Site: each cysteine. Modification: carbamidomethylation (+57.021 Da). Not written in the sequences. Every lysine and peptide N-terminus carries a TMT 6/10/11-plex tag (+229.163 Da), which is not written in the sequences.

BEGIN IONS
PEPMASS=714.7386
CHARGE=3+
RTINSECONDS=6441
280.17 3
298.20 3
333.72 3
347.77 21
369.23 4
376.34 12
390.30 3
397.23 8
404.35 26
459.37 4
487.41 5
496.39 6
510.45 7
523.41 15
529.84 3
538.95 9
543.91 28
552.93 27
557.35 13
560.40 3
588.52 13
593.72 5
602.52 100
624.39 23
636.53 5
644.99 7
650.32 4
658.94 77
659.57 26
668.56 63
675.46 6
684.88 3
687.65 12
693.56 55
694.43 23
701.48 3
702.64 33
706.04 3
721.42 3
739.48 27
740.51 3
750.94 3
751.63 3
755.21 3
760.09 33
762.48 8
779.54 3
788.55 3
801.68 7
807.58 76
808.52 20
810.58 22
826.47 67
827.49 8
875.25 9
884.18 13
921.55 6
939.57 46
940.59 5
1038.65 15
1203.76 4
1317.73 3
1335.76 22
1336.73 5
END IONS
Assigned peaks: b4^2 (347.77), y1 (376.34), b5^2 (404.35), b7-H2O^2 (487.41), b7^2 (496.39), y2 (523.41), b8-H2O^2 (543.91), b8^2 (552.93), b3 (557.35), b9^2 (602.52), y3 (624.39), b10^2 (658.94), y10^2 (668.56), b11-H2O^2 (693.56), b11^2 (702.64), y4-H2O (721.42), y4 (739.48), y4+i (740.51), b12-H2O^2 (750.94), b12^2 (760.09), a5 (779.54), b5 (807.58), b5+i (808.52), b13^2 (810.58), y5 (826.47), y5+i (827.49), b14-H2O^2 (875.25), b14^2 (884.18), y6-H2O (921.55), y6 (939.57), y6+i (940.59), y7 (1038.65), b9 (1203.76), y10 (1335.76), y10+i (1336.73)
Candidate: NVNHLPSLVLSDTM[+15.9949]K
Estimated confidence: 99%
Close rivals: none found
Formula: C88[13C]8H162N22[15N]2O28S | Calculated mass: 2141.1920 Da | Precursor error: +0.9 ppm | Matched intensity: 83% | Bond coverage: 11 of 14 | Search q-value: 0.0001 | Source protein: Coiled-coil domain-containing protein 117 (CCDC117, Q8IWD4) | Residues: 168-182 | Taxon: Homo sapiens | Neutral mass: 2141.194 Da

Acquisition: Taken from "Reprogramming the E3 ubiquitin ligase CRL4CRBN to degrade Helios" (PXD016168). The sample was sourced from Homo sapiens. Recorded for this sample: run type: fraction series; strain: Jurkat; material: cells; health: T-cell acute lymphoblastic leukemia cell line; time: 4 hours; tmt channels: vehicle (DMSO) x3, ALV1 1 µM, ALV2 1 µM; fraction: 8. Protease used: trypsin. Which instrument and fragmentation? Orbitrap Fusion Lumos and CID. The fragment scans are low resolution (about ±0.5 m/z).